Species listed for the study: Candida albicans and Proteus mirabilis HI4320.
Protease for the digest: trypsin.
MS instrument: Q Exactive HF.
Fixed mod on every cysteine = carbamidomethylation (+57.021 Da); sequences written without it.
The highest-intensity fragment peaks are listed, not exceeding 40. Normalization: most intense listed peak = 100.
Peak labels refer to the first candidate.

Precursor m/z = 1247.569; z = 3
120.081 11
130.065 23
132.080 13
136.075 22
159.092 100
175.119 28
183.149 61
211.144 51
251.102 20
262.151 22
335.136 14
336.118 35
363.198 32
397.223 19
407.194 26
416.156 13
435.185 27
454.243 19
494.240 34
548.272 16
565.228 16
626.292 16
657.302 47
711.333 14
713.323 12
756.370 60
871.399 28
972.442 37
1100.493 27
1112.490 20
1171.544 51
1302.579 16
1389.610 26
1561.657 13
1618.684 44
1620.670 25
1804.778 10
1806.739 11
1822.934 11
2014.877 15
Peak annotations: [(136.075, "imm. Y"), (159.092, "imm. W"), (175.119, "y1"), (183.149, "internal LP-CO"), (211.144, "internal LP"), (251.102, "a2"), (262.151, "y2"), (336.118, "b3"), (363.198, "y3"), (397.223, "internal PLW"), (407.194, "a4"), (416.156, "internal WGGD"), (435.185, "b4"), (454.243, "internal PLWG"), (494.240, "y4"), (548.272, "b5"), (626.292, "internal PLWGGD"), (657.302, "y5"), (711.333, "b6"), (756.370, "y6"), (871.399, "y7"), (972.442, "y8"), (1100.493, "y9"), (1112.490, "b10"), (1171.544, "y10"), (1302.579, "y11"), (1389.610, "y12"), (1561.657, "y14"), (1618.684, "y15"), (1804.778, "y16"), (2014.877, "y18")]
ID: N[Deamidated]YGVIYDTNAWTDVLPLWGGDSMAQTDVYMTSR [95%]
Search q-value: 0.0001; Measured neutral mass: 3739.685 Da; Residues whose order the peaks leave open: N1-G3, D7-A10, W11-L15, P16-L17, G20-D21